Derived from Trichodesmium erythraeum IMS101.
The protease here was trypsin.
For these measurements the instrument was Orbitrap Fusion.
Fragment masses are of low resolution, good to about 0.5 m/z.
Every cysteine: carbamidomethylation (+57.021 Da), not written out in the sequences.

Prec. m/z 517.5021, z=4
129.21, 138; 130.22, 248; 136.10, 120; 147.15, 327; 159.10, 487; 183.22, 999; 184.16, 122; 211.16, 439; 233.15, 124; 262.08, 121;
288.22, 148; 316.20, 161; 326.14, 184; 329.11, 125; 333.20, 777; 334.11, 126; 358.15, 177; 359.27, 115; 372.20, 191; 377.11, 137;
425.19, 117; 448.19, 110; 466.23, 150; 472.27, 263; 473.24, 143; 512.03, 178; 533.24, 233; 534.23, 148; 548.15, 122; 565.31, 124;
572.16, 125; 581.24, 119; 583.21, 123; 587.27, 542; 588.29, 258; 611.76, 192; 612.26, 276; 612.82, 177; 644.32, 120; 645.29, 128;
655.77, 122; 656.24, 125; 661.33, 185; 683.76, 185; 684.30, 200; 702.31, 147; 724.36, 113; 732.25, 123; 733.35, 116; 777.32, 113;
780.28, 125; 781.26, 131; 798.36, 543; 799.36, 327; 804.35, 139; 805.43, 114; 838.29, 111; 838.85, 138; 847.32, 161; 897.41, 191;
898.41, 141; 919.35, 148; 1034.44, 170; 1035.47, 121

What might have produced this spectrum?
#1 PIFNDNGSGMHVHQSIWK | almost certain, 99%

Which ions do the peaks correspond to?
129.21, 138 [n/a]; 130.22, 248 [n/a]; 136.10, 120 [n/a]; 147.15, 327 [y(1)]; 159.10, 487 [imm(W)]; 183.22, 999 [a(2)]; 184.16, 122 [n/a]; 211.16, 439 [b(2)]; 233.15, 124 [n/a]; 262.08, 121 [n/a];
288.22, 148 [n/a]; 316.20, 161 [n/a]; 326.14, 184 [n/a]; 329.11, 125 [n/a]; 333.20, 777 [y(2)]; 334.11, 126 [n/a]; 358.15, 177 [b(3)]; 359.27, 115 [n/a]; 372.20, 191 [n/a]; 377.11, 137 [n/a];
425.19, 117 [n/a]; 448.19, 110 [n/a]; 466.23, 150 [n/a]; 472.27, 263 [b(4)]; 473.24, 143 [n/a]; 512.03, 178 [n/a]; 533.24, 233 [y(4)]; 534.23, 148 [n/a]; 548.15, 122 [n/a]; 565.31, 124 [n/a];
572.16, 125 [n/a]; 581.24, 119 [n/a]; 583.21, 123 [y(9)++]; 587.27, 542 [b(5)]; 588.29, 258 [b(5) isotope]; 611.76, 192 [n/a]; 612.26, 276 [y(10)++]; 612.82, 177 [n/a]; 644.32, 120 [y(5)-NH3]; 645.29, 128 [n/a];
655.77, 122 [y(11)++]; 656.24, 125 [n/a]; 661.33, 185 [y(5)]; 683.76, 185 [y(12)++]; 684.30, 200 [n/a]; 702.31, 147 [n/a]; 724.36, 113 [n/a]; 732.25, 123 [n/a]; 733.35, 116 [n/a]; 777.32, 113 [n/a];
780.28, 125 [n/a]; 781.26, 131 [n/a]; 798.36, 543 [y(6)]; 799.36, 327 [y(6) isotope]; 804.35, 139 [n/a]; 805.43, 114 [n/a]; 838.29, 111 [n/a]; 838.85, 138 [n/a]; 847.32, 161 [n/a]; 897.41, 191 [y(7)];
898.41, 141 [y(7) isotope]; 919.35, 148 [n/a]; 1034.44, 170 [y(8)]; 1035.47, 121 [y(8) isotope]

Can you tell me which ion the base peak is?
m/z 183.22 represents a(2), namely the first 2 residues (PI), charge 1+, minus CO.